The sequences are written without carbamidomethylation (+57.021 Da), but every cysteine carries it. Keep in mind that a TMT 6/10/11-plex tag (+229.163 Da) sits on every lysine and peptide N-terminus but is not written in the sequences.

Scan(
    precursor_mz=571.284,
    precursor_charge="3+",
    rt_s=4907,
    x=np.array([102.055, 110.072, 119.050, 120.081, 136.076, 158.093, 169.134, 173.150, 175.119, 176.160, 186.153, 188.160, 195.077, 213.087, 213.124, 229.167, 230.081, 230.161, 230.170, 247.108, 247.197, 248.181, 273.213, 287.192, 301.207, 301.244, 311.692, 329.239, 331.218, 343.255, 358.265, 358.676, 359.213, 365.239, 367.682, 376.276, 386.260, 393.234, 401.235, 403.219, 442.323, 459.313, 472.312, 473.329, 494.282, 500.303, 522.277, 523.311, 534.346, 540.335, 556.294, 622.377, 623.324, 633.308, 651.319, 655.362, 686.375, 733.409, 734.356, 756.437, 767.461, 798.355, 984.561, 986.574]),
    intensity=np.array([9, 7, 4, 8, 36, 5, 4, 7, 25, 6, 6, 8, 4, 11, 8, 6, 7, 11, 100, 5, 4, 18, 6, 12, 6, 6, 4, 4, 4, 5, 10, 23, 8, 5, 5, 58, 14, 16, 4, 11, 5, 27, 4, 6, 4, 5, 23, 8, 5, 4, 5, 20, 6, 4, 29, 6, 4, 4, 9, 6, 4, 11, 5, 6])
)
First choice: YEEM[Oxidation]VEYM[Oxidation]K
Probability correct: 0.99
Not ruled out: nothing close
Chemical formula: C70[13C]8H120N12[15N]2O24S2; Calculated monoisotopic mass: 1710.8250 Da; Observed mass: 1710.830 Da; Stretches of unproven order: V5-E6
Ions assigned: 230.170 -> tag ion, 376.276 -> y1, 136.076 -> imm(Y), 651.319 -> b3, 459.313 -> y2-CH4SO, 522.277 -> b2, 622.377 -> y3-CH4SO, 393.234 -> b1, 798.355 -> b4, 358.265 -> y1-H2O, 102.055 -> imm(E), 734.356 -> b4-CH4SO, 523.311 -> y2, 623.324 -> a3, 365.239 -> a1, 686.375 -> y3, 494.282 -> a2, 633.308 -> b3-H2O

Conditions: Organism: Emiliania huxleyi. Enzyme used for proteolysis: trypsin. Fragmentation was carried out by HCD, with Q Exactive HF as the instrument.